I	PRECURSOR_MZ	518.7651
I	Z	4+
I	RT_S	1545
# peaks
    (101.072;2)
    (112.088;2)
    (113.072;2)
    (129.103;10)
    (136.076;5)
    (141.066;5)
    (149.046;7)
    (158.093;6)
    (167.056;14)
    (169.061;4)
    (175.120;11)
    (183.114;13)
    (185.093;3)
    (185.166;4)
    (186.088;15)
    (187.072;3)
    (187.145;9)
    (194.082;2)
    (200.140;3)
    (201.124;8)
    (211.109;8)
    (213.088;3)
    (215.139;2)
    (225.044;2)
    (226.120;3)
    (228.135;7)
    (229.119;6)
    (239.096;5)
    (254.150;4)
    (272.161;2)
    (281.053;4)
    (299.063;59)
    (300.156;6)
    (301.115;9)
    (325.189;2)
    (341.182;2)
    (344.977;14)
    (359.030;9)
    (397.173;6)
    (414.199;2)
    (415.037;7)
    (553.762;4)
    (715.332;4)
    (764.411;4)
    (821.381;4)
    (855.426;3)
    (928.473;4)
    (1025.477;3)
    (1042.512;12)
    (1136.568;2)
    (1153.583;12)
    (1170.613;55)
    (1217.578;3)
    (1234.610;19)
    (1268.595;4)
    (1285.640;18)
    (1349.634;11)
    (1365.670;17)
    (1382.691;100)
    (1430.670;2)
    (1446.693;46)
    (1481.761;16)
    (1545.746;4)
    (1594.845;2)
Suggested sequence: LNADIVPDKNGNM[+15.9949]TQNRR
Posterior probability: 90%
Modified residues: oxidation on M13
Precursor mass error: +4.1 ppm
Explained intensity: 56%
Bonds covered: 8 of 17
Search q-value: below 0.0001
Protein: Flagellar filament outer layer protein (flaA, A0A0B7GZY3)
Position in protein: 32-49
Precursor neutral mass: 2071.031 Da
Residues whose order the peaks leave open: L1-N2, A3-D4, N10-R17
What each peak is: imm(Q) (101.07) | imm(R-NH3) (112.09) | y1-NH3 (158.09) | y1 (175.12) | a2 (200.14) | b2-NH3 (211.11) | b2 (228.14) | ADI internal (300.16) | NAD internal (301.12) | PDK internal (341.18) | b4-NH3 (397.17) | b4 (414.20) | y9++ (553.76) | y12-NH3++ (715.33) | y8-CH4SO (928.47) | y9-CH4SO (1042.51) | y10-CH4SO (1170.61) | y10-NH3 (1217.58) | y10 (1234.61) | y11-CH4SO (1285.64) | y11 (1349.63) | y12-CH4SO (1382.69) | y12 (1446.69) | y13-CH4SO (1481.76) | y13 (1545.75) | y14-CH4SO (1594.85)

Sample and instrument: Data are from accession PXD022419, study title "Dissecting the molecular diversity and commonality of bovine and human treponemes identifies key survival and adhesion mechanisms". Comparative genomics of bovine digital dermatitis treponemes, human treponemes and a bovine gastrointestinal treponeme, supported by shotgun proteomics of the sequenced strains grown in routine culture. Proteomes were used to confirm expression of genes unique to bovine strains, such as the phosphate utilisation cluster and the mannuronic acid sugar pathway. Conditions of this sample: material: cell pellet. Digestion: trypsin. Instrument = Q Exactive.